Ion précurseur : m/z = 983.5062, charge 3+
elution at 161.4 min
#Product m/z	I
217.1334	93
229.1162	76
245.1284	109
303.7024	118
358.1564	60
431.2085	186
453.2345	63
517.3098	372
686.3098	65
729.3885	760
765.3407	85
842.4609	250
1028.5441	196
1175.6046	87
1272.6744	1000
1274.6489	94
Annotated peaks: internal PF-CO (217.1334) | internal LD (229.1162) | internal PF (245.1284) | b_3 (358.1564) | b_4-H2O (453.2345) | y_5 (517.3098) | y_7 (729.3885) | b_6 (765.3407) | y_8 (842.4609) | y_9 (1028.5441) | y_10 (1175.6046) | y_11 (1272.6744)
First choice: ELDLFM[+15.9949]ISQEVGQGLPFWLPDGATIR (90%)
Theoretical neutral mass: 2947.4790 Da | Precursor mass error: +6.0 ppm | Matched intensity: 87% | Bond coverage: 8 of 25 | Protein: Threonine--tRNA ligase (thrS, Q8DT12) | Precursor neutral mass: 2947.497 Da

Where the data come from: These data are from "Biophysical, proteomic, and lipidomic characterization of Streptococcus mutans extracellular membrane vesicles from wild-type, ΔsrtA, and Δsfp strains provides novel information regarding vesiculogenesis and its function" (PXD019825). Sampled organism(s): Streptococcus mutans serotype C. The sample: material: cytoplasmic membrane; medium: Terleckyj defined medium; genotype: srtA deletion. Proteolysis: trypsin. Acquisition instrument: Q Exactive HF.